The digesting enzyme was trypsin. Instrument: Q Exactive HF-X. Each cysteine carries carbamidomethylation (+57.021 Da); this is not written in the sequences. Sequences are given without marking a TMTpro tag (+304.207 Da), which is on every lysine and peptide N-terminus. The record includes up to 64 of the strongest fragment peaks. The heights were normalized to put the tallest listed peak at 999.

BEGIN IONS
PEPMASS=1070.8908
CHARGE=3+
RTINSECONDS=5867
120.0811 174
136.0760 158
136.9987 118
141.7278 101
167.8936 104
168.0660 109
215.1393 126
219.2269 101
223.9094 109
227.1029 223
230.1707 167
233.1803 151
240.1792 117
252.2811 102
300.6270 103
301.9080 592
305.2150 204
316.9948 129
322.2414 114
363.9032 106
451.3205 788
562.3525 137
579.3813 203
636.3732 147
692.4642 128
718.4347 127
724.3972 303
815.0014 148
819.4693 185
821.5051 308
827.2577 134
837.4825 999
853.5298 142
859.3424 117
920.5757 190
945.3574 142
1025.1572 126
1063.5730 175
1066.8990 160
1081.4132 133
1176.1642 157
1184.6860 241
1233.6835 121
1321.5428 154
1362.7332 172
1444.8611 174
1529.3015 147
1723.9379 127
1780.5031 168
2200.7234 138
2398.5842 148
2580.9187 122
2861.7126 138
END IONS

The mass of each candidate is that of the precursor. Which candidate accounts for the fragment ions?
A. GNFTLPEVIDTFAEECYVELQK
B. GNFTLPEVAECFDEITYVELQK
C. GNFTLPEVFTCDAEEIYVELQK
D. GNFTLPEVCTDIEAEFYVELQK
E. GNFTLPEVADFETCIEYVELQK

Option B. The b and y ions that match come to 8 for A, 11 for B, 8 for C, 8 for D and 9 for E.

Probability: 99%
Peaks accounted for:
451.3205 y1 +K
579.3813 y2 +Q
692.4642 y3 +L
821.5051 y4 +E
920.5757 y5 +V
1184.6860 y7 +TY
724.3972 b4
837.4825 b5 +L
1063.5730 b7 +PE
1233.6835 b9 +VA
1362.7332 b10 +E
562.3525 y2-17
819.4693 b5-18
215.1393 TL internal
227.1029 PE internal
120.0811 F immonium
136.0760 Y immonium
305.2150 cleaved tag